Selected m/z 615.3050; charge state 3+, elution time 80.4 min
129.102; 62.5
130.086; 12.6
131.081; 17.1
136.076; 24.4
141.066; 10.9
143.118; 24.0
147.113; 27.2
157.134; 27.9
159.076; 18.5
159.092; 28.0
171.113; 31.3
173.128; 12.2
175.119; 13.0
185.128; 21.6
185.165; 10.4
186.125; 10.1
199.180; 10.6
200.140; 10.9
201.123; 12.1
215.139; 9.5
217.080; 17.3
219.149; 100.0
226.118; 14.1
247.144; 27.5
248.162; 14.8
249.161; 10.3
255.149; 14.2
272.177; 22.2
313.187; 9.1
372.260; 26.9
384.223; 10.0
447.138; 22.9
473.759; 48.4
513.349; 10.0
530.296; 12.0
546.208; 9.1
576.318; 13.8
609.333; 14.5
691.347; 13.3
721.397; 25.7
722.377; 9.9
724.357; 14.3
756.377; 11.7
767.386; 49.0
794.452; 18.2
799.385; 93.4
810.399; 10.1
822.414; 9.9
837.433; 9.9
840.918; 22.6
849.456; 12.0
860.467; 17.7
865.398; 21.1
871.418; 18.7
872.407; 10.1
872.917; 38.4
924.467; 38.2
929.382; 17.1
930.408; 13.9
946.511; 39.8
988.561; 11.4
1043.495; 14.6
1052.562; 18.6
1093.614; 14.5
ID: VFSEDDVKSLDTM(ox)LTK - 99%
Modifications: oxidation on M13 | Calculated mass: 1842.8921 Da | Precursor error: +0.6 ppm | Share of listed intensity explained: 46% | Cleavages seen: 11 of 15 | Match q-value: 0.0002 | Precursor neutral mass: 1842.893 Da
Peak annotations: {"y(1)-H2O": 129.102, "y(1)-NH3": 130.086, "y(1)": 147.113, "a(2)": 219.149, "b(2)": 247.144, "y(2)": 248.162, "int SEDD": 447.138, "y(10)^2": 576.318, "y(5)": 609.333, "y(12)^2": 691.347, "y(6)": 724.357, "y(14)-CH4SO^2": 767.386, "y(14)^2": 799.385, "y(7)": 837.433, "y(15)-CH4SO^2": 840.918, "y(8)-CH4SO": 860.467, "y(15)^2": 872.917, "y(8)": 924.467, "y(9)-CH4SO": 988.561, "y(9)": 1052.562}

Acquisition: enzyme=trypsin.